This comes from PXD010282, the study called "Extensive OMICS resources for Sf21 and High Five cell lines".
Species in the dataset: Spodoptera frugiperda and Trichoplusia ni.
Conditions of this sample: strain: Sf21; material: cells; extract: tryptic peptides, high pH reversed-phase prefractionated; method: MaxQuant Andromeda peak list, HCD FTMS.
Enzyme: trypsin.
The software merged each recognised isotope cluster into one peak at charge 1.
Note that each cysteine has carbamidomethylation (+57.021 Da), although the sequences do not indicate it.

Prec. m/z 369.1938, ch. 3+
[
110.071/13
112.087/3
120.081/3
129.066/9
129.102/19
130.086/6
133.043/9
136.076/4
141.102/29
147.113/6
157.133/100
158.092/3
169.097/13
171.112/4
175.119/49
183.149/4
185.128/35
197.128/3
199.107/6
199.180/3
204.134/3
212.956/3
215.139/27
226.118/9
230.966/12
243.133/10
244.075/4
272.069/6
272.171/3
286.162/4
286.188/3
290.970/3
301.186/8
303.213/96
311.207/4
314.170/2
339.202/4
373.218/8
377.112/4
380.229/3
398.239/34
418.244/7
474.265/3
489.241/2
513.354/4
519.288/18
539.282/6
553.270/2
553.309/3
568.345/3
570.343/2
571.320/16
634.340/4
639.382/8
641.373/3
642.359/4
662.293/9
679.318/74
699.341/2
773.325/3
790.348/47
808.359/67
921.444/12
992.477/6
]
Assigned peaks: y1 175.119 | y2 303.213 | y3 418.244 | y4 519.288 | y5 679.318 | y6 808.359 | y7 921.444 | y8 992.477 | b2 185.128 | y1-NH3 158.092 | y2-NH3 286.188 | y5-NH3 662.293 | y6-H2O 790.348 | a2 157.133 | int. LE-CO 215.139 | int. LE 243.133 | int. ALE 314.170 | int. CTD 377.112 | imm(R-NH3) 112.087 | imm(C(cam)) 133.043
Likeliest peptide: LALECTDKR (very strong, 99%)
Chemical formula: C45H80N14O16S; Monoisotopic mass: 1104.5597 Da; Mass error: -0.2 ppm; Matched intensity: 66%; Bonds covered: 8 of 8